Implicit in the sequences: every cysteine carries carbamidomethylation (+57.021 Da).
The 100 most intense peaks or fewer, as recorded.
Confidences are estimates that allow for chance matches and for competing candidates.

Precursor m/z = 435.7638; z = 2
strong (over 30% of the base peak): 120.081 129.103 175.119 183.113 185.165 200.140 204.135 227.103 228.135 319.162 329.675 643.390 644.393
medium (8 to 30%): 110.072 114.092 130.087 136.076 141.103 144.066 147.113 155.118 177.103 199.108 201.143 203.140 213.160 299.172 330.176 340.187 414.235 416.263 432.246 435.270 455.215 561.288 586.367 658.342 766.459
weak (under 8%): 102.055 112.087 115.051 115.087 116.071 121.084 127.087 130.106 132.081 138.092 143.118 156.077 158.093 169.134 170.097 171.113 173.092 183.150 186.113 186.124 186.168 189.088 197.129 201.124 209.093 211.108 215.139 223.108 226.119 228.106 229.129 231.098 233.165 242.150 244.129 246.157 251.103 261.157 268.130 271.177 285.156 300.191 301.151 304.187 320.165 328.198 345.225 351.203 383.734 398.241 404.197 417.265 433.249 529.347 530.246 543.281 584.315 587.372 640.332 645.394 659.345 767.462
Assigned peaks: Imm-R-NH3 at 112.087; y(1)-NH3 at 158.093; y(1) at 175.119; a(2) at 200.140; a(2) isotope at 201.143; b(2)-NH3 at 211.108; b(2) at 228.135; y(2)-NH3 at 229.129; int. GLA at 242.150; y(2) at 246.157; b(3)-NH3 at 268.130; b(3) at 285.156; int. GGLA at 299.172; y(3)-NH3 at 328.198; y(3) at 345.225; y(4) at 416.263; y(4) isotope at 417.265; y(5) at 529.347; y(6) at 586.367; y(6) isotope at 587.372; y(7) at 643.390; y(7) isotope at 644.393; y(7) 2nd isotope at 645.394
Plausible peptides: {"NLGGLAVAR": "near certain, 99%"}
Mods: none | Formula: C37H67N13O11 | Calculated mass: 869.5083 Da | Share of listed intensity explained: 32% | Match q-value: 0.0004 | Specificity: one end was not made by the enzyme | Order taken from the database: N1-L2

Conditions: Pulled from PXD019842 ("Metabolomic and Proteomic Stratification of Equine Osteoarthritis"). Origin (species): Equus caballus. Conditions of this sample: material: synovial fluid; extract: ProteoMiner depleted. Digestion of the proteins employed trypsin. MS used: Q Exactive.